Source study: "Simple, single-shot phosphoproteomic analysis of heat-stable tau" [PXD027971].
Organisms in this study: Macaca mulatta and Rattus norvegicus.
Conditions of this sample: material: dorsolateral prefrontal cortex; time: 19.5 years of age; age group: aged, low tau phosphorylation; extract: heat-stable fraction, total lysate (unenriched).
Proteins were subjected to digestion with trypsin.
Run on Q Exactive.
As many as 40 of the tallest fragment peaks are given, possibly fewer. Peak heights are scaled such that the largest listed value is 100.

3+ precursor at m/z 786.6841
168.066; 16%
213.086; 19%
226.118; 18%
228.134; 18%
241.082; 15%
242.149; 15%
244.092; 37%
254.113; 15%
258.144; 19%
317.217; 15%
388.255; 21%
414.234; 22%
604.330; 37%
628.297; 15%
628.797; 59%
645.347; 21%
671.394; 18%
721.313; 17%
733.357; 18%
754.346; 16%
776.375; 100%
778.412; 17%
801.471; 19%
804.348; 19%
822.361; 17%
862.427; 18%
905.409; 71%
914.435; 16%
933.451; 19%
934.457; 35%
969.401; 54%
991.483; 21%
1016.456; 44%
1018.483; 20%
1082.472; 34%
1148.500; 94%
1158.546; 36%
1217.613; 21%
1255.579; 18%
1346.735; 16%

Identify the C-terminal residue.
Lysine (K)

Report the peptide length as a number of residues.
Its length is 21 residues.

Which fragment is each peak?
b2-H2O 226.118, LQ internal 242.149, DQ internal 244.092, y3 317.217, y4 388.255, y6 604.330, b6 721.313, y8 776.375, b7-H2O 804.348, b7 822.361, y9 905.409, b8 969.401, y10-NH3 1016.456, b9-CH4SO 1018.483, b9 1082.472, y11 1148.500

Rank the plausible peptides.
KDQEGYTM(ox)LQDQEGDTDAGLK (very high, 99%)

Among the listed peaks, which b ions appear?
b6, b7, b8 and b9.